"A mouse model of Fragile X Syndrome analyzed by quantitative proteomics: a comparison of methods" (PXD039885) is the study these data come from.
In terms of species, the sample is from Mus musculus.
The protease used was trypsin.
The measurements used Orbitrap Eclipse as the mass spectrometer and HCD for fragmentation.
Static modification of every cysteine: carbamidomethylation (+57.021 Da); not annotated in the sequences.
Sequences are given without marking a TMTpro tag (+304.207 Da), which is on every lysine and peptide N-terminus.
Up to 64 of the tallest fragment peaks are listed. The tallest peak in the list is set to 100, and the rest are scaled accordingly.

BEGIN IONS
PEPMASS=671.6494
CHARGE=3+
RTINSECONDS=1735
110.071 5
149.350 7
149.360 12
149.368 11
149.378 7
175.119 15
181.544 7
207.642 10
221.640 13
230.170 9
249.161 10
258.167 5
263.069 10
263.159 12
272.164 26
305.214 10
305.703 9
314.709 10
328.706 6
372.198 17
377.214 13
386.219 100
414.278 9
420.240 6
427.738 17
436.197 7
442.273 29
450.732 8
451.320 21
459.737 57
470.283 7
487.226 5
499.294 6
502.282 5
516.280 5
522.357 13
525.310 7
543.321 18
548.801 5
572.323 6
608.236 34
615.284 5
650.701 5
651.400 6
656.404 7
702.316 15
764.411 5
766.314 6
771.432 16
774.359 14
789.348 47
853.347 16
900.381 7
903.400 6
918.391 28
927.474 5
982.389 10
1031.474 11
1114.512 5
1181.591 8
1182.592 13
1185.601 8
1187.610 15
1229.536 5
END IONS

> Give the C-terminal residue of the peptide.
It is arginine (R).

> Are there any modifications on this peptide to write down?
Yes. Mods: oxidation on M5 and oxidation on M13.

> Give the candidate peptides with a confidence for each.
1. HTLDM(ox)LESSQDNM(ox)R (secure, 99%)

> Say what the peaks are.
110.071,imm. H
175.119,y(1)
221.640,b(1)^2
263.069,internal DM(ox)
263.159,b(2)-H2O^2
272.164,b(2)^2
305.214,whole tag
328.706,b(3)^2
372.198,y(3)-CH4SO
377.214,b(4)-H2O^2
386.219,b(4)^2
414.278,a(1)
436.197,y(3)
442.273,b(1)
450.732,b(5)-H2O^2
459.737,b(5)^2
487.226,y(4)-CH4SO
516.280,b(6)^2
525.310,b(2)-H2O
543.321,b(2)
615.284,y(5)-CH4SO
656.404,b(3)
702.316,y(6)-CH4SO
766.314,y(6)
771.432,b(4)
789.348,y(7)-CH4SO
853.347,y(7)
918.391,y(8)-CH4SO
982.389,y(8)
1031.474,y(9)-CH4SO